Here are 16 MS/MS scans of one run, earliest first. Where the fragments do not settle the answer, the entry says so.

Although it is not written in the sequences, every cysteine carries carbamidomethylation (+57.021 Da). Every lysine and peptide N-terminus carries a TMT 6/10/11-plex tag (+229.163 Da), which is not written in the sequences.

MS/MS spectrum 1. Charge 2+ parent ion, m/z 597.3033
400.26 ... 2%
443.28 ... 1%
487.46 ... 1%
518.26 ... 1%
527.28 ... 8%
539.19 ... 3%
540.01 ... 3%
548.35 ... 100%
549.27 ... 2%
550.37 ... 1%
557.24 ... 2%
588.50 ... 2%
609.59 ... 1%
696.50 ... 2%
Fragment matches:
mz,ion
400.26,y3 +PQR
696.50,b5-H3PO4
548.35,precursor-H3PO4²⁺
588.50,precursor-H2O²⁺
Candidate sequences:
1. GRPSS[Phospho]PQR: tentative, 55%
2. GRPS[Phospho]SPQR: doubtful, 35%
These differ only in where the modification sits.
From protein: Neurabin-1 (Ppp1r9a, H3BJD6)

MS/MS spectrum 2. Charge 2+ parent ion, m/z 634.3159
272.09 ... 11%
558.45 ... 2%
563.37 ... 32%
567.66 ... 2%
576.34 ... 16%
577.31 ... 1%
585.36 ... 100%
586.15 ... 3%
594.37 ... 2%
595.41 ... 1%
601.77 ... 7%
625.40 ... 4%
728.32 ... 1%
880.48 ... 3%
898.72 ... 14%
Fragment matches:
mz,ion
272.09,y2 +PR
728.32,b5
585.36,precursor-H3PO4²⁺
625.40,precursor-H2O²⁺
Candidate sequences:
1. QAEAVTS[Phospho]PR: leaning, 80%
2. QAEAVT[Phospho]SPR: doubtful, 5%
These differ only in where the modification sits.

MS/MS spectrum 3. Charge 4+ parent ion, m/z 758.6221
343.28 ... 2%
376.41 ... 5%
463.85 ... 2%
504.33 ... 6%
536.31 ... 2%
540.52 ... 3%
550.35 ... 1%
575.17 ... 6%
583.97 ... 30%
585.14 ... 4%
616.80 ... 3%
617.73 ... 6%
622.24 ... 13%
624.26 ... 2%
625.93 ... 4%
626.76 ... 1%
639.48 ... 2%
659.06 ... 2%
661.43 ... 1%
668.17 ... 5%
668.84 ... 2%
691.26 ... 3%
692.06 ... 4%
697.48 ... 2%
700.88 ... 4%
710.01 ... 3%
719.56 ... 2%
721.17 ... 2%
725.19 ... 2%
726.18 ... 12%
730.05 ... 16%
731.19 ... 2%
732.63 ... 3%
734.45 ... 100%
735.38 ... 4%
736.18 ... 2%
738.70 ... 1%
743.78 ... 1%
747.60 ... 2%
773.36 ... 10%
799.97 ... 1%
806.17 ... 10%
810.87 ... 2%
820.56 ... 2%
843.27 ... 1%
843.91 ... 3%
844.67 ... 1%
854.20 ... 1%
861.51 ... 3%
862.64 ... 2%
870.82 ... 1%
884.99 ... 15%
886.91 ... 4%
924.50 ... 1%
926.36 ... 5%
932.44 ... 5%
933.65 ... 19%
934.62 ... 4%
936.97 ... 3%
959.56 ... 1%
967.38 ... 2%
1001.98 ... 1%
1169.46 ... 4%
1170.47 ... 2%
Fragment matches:
mz,ion
376.41,y1 +K
504.33,y2 +Q
861.51,y5 +EDL
583.97,y8²⁺ +PHA
926.36,b6
1169.46,b8 +QD
933.65,b14²⁺
536.31,b8-H3PO4²⁺
691.26,b11-H3PO4²⁺
773.36,b19-H3PO4³⁺
734.45,precursor-H3PO4⁴⁺
1170.47,b8 M+1
Candidate sequences:
1. RTQS[Phospho]SGQDGRPQEEPHAEDLQK: doubtful, 35%
2. RTQSS[Phospho]GQDGRPQEEPHAEDLQK: doubtful, 35%
3. RT[Phospho]QSSGQDGRPQEEPHAEDLQK: doubtful, 30%
These differ only in where the modification sits.
From protein: Phosphatidylinositol 4-phosphate 5-kinase type-1 gamma (Pip5k1c, O70161)

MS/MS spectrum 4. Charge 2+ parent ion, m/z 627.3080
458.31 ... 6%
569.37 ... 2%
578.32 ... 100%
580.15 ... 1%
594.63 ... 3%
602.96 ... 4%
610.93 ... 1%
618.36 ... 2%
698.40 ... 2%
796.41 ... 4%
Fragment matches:
mz,ion
796.41,y7
458.31,b2 +LD
698.40,y7-H3PO4
578.32,precursor-H3PO4²⁺
Candidate sequences:
1. LDPAQS[Phospho]ASR: doubtful, 30%
2. LDPAQSAS[Phospho]R: doubtful, 30%
These differ only in where the modification sits.

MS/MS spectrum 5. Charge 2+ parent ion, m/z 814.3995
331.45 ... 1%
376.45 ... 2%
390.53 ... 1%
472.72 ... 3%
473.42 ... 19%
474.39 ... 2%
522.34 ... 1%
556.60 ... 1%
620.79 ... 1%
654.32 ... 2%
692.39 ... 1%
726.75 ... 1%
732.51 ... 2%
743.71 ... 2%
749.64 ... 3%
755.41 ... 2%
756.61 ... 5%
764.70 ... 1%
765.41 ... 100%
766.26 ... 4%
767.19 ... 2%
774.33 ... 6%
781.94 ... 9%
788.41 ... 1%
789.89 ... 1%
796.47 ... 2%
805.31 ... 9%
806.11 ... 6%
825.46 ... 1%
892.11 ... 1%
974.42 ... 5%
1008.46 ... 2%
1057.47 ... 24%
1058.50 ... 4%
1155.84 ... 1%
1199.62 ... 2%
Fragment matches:
mz,ion
473.42,y2 +PK
974.42,b7
1008.46,y7-NH3
1057.47,b8-H3PO4
765.41,precursor-H3PO4²⁺
805.31,precursor-H2O²⁺
474.39,y2 M+1
1058.50,b8-H3PO4 M+1
Candidate sequences:
1. MNQQGADT[Phospho]PK: fairly confident, 90%
Formula: C59[13C]8H113N16[15N]2O24PS; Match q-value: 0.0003; From protein: SEC14-like protein 2 (Sec14l2, Q99J08)

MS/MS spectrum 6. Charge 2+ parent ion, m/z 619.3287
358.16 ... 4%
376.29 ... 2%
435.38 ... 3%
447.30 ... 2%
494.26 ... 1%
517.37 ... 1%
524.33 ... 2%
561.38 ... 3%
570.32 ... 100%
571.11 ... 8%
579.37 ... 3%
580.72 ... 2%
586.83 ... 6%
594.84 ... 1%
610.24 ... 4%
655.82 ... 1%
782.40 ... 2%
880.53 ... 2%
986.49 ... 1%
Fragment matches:
mz,ion
880.53,y7
358.16,b1 +Q
782.40,y7-H3PO4
524.33,b3-H3PO4
570.32,precursor-H3PO4²⁺
610.24,precursor-H2O²⁺
Candidate sequences:
1. QPS[Phospho]VTLQR: leaning, 80%
2. QPSVT[Phospho]LQR: doubtful, 5%
These differ only in where the modification sits.
From protein: Disks large homolog 2 (Dlg2, Q91XM9)

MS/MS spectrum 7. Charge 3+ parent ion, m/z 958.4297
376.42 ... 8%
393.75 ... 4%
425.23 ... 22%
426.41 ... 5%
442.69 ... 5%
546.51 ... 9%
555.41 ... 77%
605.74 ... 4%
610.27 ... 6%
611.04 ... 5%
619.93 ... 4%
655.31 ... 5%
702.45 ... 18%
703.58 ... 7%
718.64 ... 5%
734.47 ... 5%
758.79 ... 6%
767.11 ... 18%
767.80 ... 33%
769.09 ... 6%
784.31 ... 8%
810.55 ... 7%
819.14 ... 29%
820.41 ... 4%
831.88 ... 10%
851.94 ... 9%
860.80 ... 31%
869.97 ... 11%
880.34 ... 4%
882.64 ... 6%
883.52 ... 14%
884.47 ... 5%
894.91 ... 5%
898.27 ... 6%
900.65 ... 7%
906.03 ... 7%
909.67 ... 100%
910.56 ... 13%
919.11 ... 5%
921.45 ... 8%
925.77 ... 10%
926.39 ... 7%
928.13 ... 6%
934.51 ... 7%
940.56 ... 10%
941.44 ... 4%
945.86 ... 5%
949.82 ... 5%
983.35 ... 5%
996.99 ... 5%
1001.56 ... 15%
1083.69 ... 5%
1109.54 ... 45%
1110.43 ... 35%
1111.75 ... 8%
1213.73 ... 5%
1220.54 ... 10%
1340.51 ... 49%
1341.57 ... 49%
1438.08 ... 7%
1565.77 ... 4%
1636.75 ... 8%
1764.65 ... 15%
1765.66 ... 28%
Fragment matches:
mz,ion
376.42,y1 +K
702.45,y4 +PTQ
883.52,y5 +T[Phospho]
1109.54,y7 +PE
555.41,y7²⁺
767.80,y11²⁺
831.88,y12²⁺ +Q
1340.51,b9
1565.77,b11 +PQ
1636.75,b12 +A
819.14,b12²⁺
1764.65,b13 +Q
1220.54,y8-NH3
605.74,y9-H3PO4²⁺
925.77,precursor-H3PO4³⁺
703.58,y4 M+1
884.47,y5 M+1
1110.43,y7 M+1
1341.57,b9 M+1
Candidate sequences:
1. SEM[Oxidation]CENSEQPQAQPET[Phospho]PTQK: confident, 98%
Formula: C108[13C]8H188N29[15N]2O47PS2; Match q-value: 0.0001; From protein: Reticulon-3 (Rtn3, Q9ES97)

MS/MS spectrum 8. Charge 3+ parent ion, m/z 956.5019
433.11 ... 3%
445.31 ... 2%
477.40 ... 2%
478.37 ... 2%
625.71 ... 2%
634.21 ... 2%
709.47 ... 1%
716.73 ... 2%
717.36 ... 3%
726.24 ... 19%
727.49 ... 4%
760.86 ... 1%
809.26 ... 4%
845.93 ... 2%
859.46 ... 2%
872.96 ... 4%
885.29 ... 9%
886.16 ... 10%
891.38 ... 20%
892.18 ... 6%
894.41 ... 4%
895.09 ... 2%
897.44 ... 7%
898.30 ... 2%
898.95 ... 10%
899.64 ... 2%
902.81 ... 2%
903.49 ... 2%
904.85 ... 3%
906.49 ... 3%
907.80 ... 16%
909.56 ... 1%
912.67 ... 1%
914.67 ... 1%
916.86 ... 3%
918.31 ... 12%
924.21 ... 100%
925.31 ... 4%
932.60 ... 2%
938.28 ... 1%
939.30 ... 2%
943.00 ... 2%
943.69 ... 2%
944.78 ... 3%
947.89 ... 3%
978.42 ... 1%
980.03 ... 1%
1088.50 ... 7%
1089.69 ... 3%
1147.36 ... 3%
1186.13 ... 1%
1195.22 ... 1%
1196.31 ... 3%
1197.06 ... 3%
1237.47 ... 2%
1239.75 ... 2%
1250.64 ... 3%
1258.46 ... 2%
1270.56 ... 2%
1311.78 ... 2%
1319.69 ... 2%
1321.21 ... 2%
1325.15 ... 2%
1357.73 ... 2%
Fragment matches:
mz,ion
477.40,y2 +TK
726.24,y9²⁺
1250.64,b8
891.38,y6-H2O
1319.69,b9-H3PO4
1147.36,b16-H3PO4²⁺
885.29,y12-H2O²⁺ or b5-H3PO4
924.21,precursor-H3PO4³⁺
892.18,y6-H2O M+1
Candidate sequences:
1. AGTKS[Phospho]PAVS[Phospho]PSKTSEDTK: tentative, 55%
2. AGTKS[Phospho]PAVSPS[Phospho]KTSEDTK: doubtful, 20%
3. AGT[Phospho]KSPAVS[Phospho]PSKTSEDTK: doubtful, 5%
These differ only in where the modification sits.
From protein: Beta-adducin (Add2, Q9QYB8)

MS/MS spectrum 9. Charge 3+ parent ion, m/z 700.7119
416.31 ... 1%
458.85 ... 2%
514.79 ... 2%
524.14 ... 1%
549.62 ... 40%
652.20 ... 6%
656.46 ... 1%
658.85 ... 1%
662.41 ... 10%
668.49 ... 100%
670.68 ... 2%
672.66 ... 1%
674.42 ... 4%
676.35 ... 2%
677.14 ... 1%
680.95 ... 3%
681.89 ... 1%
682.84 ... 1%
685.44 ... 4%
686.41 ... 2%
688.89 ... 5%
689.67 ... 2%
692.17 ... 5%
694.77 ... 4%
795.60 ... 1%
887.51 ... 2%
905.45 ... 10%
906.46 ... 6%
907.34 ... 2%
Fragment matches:
mz,ion
905.45,y6
549.62,b7-H3PO4²⁺
668.49,precursor-H3PO4³⁺
694.77,precursor-H2O³⁺
906.46,y6 M+1
Candidate sequences:
1. GEAAKLS[Phospho]PSSEEK: fairly confident, 85%
Formula: C79[13C]12H154N18[15N]3O32P; From protein: DnaJ homolog subfamily B member 2 (Dnajb2, Q9QYI5)

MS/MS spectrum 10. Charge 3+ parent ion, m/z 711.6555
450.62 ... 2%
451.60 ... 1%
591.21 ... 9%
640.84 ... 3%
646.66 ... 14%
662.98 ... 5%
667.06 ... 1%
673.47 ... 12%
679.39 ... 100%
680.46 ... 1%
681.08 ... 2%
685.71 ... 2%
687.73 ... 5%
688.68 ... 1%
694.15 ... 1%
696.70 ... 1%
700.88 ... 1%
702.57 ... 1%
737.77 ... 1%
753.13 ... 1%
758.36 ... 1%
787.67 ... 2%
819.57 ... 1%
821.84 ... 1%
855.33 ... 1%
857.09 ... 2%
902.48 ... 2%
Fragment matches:
mz,ion
673.47,b5
646.66,y12-H3PO4²⁺
591.21,b10-H3PO4²⁺
679.39,precursor-H3PO4³⁺
Candidate sequences:
1. AGALMARPNS[Phospho]PQSSGS[Phospho]GR: doubtful, 35%
2. AGALMARPNS[Phospho]PQSS[Phospho]GSGR: doubtful, 30%
3. AGALMARPNS[Phospho]PQS[Phospho]SGSGR: doubtful, 20%
These differ only in where the modification sits.
From protein: Ankyrin repeat domain-containing protein 63 (Ankrd63, A2ARS0)

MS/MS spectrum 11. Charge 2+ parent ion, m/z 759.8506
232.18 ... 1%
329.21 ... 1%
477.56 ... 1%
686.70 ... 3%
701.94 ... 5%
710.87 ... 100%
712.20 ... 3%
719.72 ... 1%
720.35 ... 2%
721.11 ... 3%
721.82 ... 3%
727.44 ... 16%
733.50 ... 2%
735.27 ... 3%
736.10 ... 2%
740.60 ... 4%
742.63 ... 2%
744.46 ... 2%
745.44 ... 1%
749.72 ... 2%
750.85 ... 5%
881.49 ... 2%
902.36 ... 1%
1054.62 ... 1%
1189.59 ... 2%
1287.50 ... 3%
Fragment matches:
mz,ion
232.18,y2 +GR
735.27,y7
1287.50,b9
1189.59,b9-H3PO4
710.87,precursor-H3PO4²⁺
750.85,precursor-H2O²⁺
736.10,y7 M+1
Candidate sequences:
1. HSYS[Phospho]LGFADGR: fairly confident, 90%
2. HS[Phospho]YSLGFADGR: doubtful, 10%
These differ only in where the modification sits.
Formula: C61[13C]4H97N17[15N]O22P; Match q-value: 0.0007; From protein: Protein bassoon (Bsn, O88737)

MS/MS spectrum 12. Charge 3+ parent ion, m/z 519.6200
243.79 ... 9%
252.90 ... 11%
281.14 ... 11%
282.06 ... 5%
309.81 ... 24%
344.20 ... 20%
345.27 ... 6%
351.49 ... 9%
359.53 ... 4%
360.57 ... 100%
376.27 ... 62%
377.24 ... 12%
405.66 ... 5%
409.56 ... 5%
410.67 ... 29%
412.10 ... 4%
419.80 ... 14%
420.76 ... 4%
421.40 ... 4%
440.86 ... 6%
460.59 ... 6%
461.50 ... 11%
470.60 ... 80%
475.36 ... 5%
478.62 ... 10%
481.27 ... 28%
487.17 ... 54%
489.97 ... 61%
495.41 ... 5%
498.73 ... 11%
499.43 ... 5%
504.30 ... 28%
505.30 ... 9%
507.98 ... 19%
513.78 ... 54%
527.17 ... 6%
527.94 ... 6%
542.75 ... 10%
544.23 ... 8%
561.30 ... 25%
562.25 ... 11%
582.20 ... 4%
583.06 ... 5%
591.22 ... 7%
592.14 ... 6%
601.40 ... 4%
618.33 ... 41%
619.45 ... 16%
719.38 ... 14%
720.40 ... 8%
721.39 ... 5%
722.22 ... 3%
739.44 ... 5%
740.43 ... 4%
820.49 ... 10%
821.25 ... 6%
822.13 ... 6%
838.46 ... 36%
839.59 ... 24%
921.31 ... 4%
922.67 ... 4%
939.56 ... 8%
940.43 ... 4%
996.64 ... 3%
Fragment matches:
mz,ion
376.27,y1 +K
504.30,y2 +Q
252.90,y2²⁺
561.30,y3 +G
281.14,y3²⁺
618.33,y4 +G
309.81,y4²⁺
719.38,y5 +T
360.57,y5²⁺
739.44,b5
838.46,b6 +V
419.80,b6²⁺
939.56,b7 +T
470.60,b7²⁺
498.73,b8²⁺ +G
591.22,b10²⁺ +GQ
601.40,y4-NH3
410.67,b6-H2O²⁺
421.40,b7-H3PO4²⁺
489.97,b8-H2O²⁺
542.75,b10-H3PO4²⁺
487.17,precursor-H3PO4³⁺
513.78,precursor-H2O³⁺
377.24,y1 M+1
505.30,y2 M+1
562.25,y3 M+1
619.45,y4 M+1
720.40,y5 M+1
839.59,b6 M+1
940.43,b7 M+1
Candidate sequences:
1. GLS[Phospho]ATVTGGQK: fairly confident, 95%
Formula: C58[13C]8H116N15[15N]2O23P; From protein: Myelin proteolipid protein (Plp1, P60202)

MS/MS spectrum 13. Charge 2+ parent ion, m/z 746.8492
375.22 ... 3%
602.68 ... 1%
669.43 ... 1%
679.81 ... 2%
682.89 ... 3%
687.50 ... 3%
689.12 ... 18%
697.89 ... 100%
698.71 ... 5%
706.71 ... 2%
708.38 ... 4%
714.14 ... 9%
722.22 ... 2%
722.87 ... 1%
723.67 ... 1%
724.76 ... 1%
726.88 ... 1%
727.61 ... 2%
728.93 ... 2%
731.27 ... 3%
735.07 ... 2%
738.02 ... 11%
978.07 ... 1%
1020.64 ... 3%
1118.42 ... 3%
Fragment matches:
mz,ion
375.22,y3 +LSR
708.38,y6 +SMD
1118.42,b8
687.50,b5-H3PO4
1020.64,b8-H3PO4
697.89,precursor-H3PO4²⁺
738.02,precursor-H2O²⁺
Candidate sequences:
1. TLS[Phospho]SSSMDLSR: doubtful, 30%
2. TLSS[Phospho]SSMDLSR: doubtful, 25%
3. TLSSS[Phospho]SMDLSR: doubtful, 20%
4. T[Phospho]LSSSSMDLSR: doubtful, 10%
These differ only in where the modification sits.
From protein: Kinesin light chain (Klc2, Q91YS4)

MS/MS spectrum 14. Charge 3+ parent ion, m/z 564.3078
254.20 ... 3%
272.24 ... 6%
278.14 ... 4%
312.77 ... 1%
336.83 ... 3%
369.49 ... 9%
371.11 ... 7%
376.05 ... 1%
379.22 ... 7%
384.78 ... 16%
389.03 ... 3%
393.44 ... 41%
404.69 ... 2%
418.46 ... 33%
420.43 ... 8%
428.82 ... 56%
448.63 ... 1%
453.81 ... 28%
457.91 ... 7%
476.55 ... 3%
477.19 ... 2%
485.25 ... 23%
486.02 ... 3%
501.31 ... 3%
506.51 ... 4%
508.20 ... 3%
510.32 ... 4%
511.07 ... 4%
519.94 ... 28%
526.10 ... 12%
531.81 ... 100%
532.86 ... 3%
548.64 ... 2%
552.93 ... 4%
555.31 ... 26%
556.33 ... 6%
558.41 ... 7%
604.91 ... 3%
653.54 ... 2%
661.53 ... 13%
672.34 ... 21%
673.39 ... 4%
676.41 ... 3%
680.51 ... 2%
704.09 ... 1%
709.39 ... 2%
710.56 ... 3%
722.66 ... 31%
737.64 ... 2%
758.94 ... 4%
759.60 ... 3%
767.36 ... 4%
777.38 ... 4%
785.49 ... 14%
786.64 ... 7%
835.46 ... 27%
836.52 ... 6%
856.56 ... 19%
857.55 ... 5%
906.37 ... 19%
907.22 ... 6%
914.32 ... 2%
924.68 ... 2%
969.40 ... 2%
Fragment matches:
mz,ion
371.11,y3 +PVR
555.31,y5 +PS
722.66,y6 +S[Phospho]
835.46,y7 +L
418.46,y7²⁺
906.37,y8 +A
453.81,y8²⁺
510.32,y9²⁺ +I
501.31,b3 +ASI
672.34,b5 +GN
785.49,b6 +I
393.44,b6²⁺
856.56,b7 +A
428.82,b7²⁺
485.25,b8²⁺ +L
709.39,b12²⁺
758.94,b13²⁺ +V
369.49,y7-H3PO4²⁺
519.94,b9-H3PO4²⁺
531.81,precursor-H3PO4³⁺
556.33,y5 M+1
673.39,b5 M+1
786.64,b6 M+1
836.52,y7 M+1
857.55,b7 M+1
907.22,y8 M+1
Candidate sequences:
1. ASIGNIALS[Phospho]PSPVR: confident, 99%
Formula: C68[13C]4H125N19[15N]O24P; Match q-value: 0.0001; From protein: SH3-containing GRB2-like protein 3-interacting protein 1 (Sgip1, Q8VD37)

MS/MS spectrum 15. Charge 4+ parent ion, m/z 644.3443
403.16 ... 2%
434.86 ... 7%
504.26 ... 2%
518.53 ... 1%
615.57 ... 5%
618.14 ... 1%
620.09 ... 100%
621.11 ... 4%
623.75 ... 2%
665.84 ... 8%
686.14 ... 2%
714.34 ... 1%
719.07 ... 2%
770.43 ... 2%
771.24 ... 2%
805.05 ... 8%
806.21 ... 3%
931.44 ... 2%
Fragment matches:
mz,ion
434.86,y8²⁺
623.75,y11²⁺ +PIS[Phospho]
805.05,b11-H3PO4²⁺
620.09,precursor-H3PO4⁴⁺
Candidate sequences:
1. KDEWGLAAPIS[Phospho]PGPLTPMR: fairly confident, 90%
Formula: C108[13C]8H187N26[15N]2O33PS; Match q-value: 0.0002; From protein: Microtubule-associated protein 2 (Map2, P20357)

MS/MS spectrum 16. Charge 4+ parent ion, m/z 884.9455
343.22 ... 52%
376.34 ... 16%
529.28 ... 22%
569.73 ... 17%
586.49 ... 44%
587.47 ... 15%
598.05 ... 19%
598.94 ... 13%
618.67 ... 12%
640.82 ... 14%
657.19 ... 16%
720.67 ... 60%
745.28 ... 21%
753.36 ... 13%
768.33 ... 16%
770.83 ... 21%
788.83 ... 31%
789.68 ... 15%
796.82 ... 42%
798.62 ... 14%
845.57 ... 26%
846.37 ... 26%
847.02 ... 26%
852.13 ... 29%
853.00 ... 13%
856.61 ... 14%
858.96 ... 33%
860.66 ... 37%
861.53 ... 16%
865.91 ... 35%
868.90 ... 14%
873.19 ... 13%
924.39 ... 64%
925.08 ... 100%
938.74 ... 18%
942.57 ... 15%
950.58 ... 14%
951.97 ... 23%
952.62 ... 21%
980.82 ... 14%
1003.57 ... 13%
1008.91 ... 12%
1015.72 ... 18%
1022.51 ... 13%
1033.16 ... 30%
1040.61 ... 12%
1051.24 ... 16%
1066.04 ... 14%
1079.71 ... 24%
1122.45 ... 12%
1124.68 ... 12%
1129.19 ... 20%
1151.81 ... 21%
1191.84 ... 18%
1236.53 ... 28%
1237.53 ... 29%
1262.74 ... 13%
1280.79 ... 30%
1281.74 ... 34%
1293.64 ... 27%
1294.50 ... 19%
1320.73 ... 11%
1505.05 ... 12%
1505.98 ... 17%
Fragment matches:
mz,ion
343.22,y3 +PAR
529.28,y4 +W
586.49,y5 +G
657.19,y6 +A
1280.79,y12
924.39,y18²⁺
745.28,b5
1040.61,b8 +AGS[Phospho]
1236.53,b10 +PV
1293.64,b11 +G
1015.72,b19²⁺
1079.71,b20²⁺ +Q
1505.05,b29²⁺
1262.74,y12-H2O
1191.84,y24-H2O²⁺
942.57,b8-H3PO4
1022.51,b8-H2O
860.66,precursor-H3PO4⁴⁺
587.47,y5 M+1
1294.50,b11 M+1
Candidate sequences:
1. TLDGEAGS[Phospho]PVGPDALPADGQVPATQLLAGWPAR: fairly confident, 85%
Formula: C150[13C]4H244N40[15N]O52P; From protein: Disabled homolog 2-interacting protein (Dab2ip, Q3UHC7)

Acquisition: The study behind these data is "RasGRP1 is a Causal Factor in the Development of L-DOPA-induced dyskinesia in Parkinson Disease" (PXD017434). Species: Mus musculus. The study asks how striatal RasGRP1 contributes to L-DOPA-induced dyskinesia in a 6-hydroxydopamine lesioned mouse model of Parkinson disease. Striatum from wild type and RasGRP1 knockout mice treated with L-DOPA was analysed by TMT-labelled phosphoproteomics, with both genotypes multiplexed in each plex. Striatum lysed in RIPA, acetone precipitated, reduced/alkylated, trypsin digested, TMT labelled and pooled; phosphopeptides enriched with Fe-NTA; nanoLC on PepMap C18 (240 min gradient), Orbitrap Fusion SPS-MS3. The sample: material: striatum; treatment: L-DOPA; extract: phosphopeptide enrichment (Fe-NTA). Proteolysis: trypsin. Instrument = Orbitrap Fusion; fragmentation = CID. Low-resolution MS/MS; allow 0.5 m/z on fragment masses.